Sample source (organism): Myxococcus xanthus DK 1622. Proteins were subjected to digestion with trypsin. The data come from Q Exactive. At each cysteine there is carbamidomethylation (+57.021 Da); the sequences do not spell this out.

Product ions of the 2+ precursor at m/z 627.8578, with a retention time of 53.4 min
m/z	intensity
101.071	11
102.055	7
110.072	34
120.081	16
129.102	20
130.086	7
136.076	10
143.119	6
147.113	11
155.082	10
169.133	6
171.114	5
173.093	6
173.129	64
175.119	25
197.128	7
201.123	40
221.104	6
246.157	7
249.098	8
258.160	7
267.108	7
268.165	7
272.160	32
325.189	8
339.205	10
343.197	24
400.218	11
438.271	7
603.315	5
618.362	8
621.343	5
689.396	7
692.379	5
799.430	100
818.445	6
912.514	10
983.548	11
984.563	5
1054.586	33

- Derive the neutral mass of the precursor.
  1253.701 Da, obtained as 2 × (m/z − 1.00728).

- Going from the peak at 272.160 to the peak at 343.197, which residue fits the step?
  The spacing of 71.037 matches alanine (A), whose residue mass is 71.037.

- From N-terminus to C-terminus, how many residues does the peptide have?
  Length: 12 residues.

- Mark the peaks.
  - y1, 175.119
- y2, 246.157
- y5, 603.315
- y7, 799.430
- y7²⁺, 400.218
- y8, 912.514
- y9, 983.548
- y10, 1054.586
- b2, 201.123
- b3, 272.160
- b4, 343.197
- b4-H2O, 325.189
- b5-H2O, 438.271
- a2, 173.129
- VA-CO internal, 143.119
- PV-CO internal, 169.133
- VA internal, 171.114
- PV internal, 197.128
- immonium E, 102.055

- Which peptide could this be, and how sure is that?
  TVAALPVVEEAR
Chance of being right: 99%